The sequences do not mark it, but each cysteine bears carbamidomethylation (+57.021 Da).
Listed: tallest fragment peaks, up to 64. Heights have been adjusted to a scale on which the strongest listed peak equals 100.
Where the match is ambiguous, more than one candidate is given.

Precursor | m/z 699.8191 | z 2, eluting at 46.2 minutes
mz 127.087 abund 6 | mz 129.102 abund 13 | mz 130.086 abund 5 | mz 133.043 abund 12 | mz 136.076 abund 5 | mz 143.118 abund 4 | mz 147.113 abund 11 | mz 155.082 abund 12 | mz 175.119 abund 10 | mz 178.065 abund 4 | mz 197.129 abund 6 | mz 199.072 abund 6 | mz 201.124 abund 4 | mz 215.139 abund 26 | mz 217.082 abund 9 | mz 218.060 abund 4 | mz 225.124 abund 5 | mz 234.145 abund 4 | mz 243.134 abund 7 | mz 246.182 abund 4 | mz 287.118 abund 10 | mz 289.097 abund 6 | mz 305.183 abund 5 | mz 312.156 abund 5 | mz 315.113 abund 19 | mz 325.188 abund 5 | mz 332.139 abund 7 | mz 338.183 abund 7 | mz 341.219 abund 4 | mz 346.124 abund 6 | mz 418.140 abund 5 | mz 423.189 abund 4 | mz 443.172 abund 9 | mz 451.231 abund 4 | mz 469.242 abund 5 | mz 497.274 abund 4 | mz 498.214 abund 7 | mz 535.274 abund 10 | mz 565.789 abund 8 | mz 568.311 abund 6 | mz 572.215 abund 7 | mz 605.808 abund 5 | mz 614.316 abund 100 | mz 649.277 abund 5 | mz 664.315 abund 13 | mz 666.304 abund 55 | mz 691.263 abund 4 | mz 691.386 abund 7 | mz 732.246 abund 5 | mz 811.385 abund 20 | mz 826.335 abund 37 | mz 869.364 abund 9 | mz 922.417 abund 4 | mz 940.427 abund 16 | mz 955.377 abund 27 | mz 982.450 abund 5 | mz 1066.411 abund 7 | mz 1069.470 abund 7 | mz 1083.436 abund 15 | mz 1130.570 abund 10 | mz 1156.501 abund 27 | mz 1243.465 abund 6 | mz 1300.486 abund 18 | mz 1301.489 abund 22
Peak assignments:
147.11,y1 +K
234.15,y2 +S
305.18,y3 +A
535.27,y5 +TE
664.32,y6 +E
811.39,y7 +F
940.43,y8 +E
1069.47,y9 +E
1156.50,y10 +S
243.13,b2 +EL
129.10,y1-H2O
130.09,y1-NH3
922.42,y8-H2O
225.12,b2-H2O
312.16,b3-H2O
215.14,a2
346.12,int(SEE)
Matches:
1. ELSEEFETEASK (firm, 99%)
Modified residues: none | Theoretical neutral mass: 1397.6198 Da | Precursor mass error: +2.7 ppm | Matched intensity: 26% | Backbone bonds with an ion: 9 of 11 | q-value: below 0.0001 | Precursor neutral mass: 1397.624 Da

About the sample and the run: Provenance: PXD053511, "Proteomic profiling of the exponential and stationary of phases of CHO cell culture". Source species: Cricetulus griseus. The sample: strain: CHO-K1GS (non-antibody producing); material: cell pellet; medium: CD FortiCHO with 4 mM L-glutamine; treatment: cycloheximide before harvest; dose: 100 µg/ml for 5 min; time: 96 h (exponential phase). Protease used: trypsin. Acquired on Orbitrap Eclipse with HCD.